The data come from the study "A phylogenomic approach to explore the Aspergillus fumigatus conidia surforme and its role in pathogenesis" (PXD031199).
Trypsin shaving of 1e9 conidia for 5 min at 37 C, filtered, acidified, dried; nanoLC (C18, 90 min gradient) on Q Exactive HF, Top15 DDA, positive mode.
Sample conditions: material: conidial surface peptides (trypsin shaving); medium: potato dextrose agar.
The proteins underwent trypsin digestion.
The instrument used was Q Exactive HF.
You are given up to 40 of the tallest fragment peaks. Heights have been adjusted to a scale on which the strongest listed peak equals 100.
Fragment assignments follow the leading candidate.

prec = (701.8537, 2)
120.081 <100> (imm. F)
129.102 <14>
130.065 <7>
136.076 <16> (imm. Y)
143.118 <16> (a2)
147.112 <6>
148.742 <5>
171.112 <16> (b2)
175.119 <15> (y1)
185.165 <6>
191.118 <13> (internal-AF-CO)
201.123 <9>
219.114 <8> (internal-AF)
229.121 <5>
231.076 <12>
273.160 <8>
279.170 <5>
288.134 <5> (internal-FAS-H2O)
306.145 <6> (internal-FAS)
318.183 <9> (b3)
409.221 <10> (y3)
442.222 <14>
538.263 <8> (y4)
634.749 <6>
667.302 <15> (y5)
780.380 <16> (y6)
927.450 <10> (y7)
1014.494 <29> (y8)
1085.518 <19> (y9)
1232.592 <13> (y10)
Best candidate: VAFASFLEEYAR, very strong, 99%
Modified residues: none
Molecular formula: C66H95N15O19
Calculated mass: 1401.6929 Da
Precursor error: -0.0 ppm
Cleavages seen: 9 of 11
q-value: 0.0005
Residues the ladder does not order: V1-A2, Y10-A11